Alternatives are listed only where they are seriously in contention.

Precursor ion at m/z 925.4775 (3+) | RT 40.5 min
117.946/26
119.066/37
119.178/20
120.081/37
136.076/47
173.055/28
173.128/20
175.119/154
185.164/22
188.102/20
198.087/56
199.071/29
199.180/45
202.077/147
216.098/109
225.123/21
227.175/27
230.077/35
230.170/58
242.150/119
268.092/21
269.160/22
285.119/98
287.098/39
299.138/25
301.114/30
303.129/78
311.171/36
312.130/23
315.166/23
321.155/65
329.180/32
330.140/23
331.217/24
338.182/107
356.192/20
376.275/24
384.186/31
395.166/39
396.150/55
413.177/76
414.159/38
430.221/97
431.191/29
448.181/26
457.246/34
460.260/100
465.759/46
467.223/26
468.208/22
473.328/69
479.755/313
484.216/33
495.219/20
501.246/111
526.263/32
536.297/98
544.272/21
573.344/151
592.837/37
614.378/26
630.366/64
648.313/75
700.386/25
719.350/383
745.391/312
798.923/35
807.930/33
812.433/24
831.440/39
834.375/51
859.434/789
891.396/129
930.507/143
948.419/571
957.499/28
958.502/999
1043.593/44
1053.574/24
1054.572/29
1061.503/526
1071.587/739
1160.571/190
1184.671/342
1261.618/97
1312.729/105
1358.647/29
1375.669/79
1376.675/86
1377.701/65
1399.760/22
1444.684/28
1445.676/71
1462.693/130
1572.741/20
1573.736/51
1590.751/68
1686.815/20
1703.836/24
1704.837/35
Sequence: (+229.16)-TEIGDNVIIQSNTVLGGDAFYYR
Conf.: 99%
Mods: a TMT 6/10/11-plex tag on the N-terminus
Error: -0.7 ppm
Share of listed intensity explained: 82%
Bonds covered: 22 of 22
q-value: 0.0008
From protein: UDP-3-O-(3-hydroxymyristoyl)glucosamine N-acyltransferase (EU348_04935, A0A411DJK5)
Position in protein: 142-164
Neutral mass: 2773.411 Da
Residues the ladder does not order: none
Peak assignments: [(120.08, "immonium F"), (136.08, "immonium Y"), (173.06, "int(GD)"), (175.12, "y1"), (188.10, "int(QS-CO)"), (198.09, "int(QS-H2O)"), (199.18, "int(II-CO)"), (216.10, "int(QS)"), (227.18, "int(II)"), (230.08, "int(DN)"), (230.17, "whole tag"), (242.15, "int(IQ)"), (285.12, "int(SNT-H2O)"), (287.10, "int(GDN)"), (301.11, "int(GGDA)"), (303.13, "int(SNT)"), (311.17, "int(IQS-H2O)"), (312.13, "int(QSN-H2O)"), (315.17, "int(NTV)"), (321.16, "y2-NH3"), (329.18, "int(IQS)"), (330.14, "int(QSN)"), (331.22, "b1"), (338.18, "y2"), (431.19, "int(QSNT)"), (460.26, "b2"), (484.22, "y3-NH3"), (501.25, "y3"), (573.34, "b3"), (630.37, "b4"), (648.31, "y4"), (719.35, "y5"), (745.39, "b5"), (831.44, "a6"), (834.38, "y6"), (859.43, "b6"), (891.40, "y7"), (930.51, "a7"), (948.42, "y8"), (958.50, "b7"), (1043.59, "a8"), (1053.57, "b8-H2O"), (1054.57, "b8-H2O M+1"), (1061.50, "y9"), (1071.59, "b8"), (1160.57, "y10"), (1184.67, "b9"), (1261.62, "y11"), (1312.73, "b10"), (1358.65, "y12-NH3"), (1375.67, "y12"), (1376.68, "y12 M+1"), (1399.76, "b11"), (1444.68, "y13-H2O"), (1445.68, "y13-NH3"), (1462.69, "y13"), (1572.74, "y14-H2O"), (1573.74, "y14-NH3"), (1590.75, "y14"), (1686.82, "y15-NH3"), (1703.84, "y15"), (1704.84, "y15 M+1")]

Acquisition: Sampled organism(s): Chryseobacterium sp. P567. The sample: strain: WX1; material: cells; time: 24 h; medium: doxycycline degradation medium. Protease: trypsin. The spectra come from Orbitrap Exploris 480, and fragmentation was by HCD.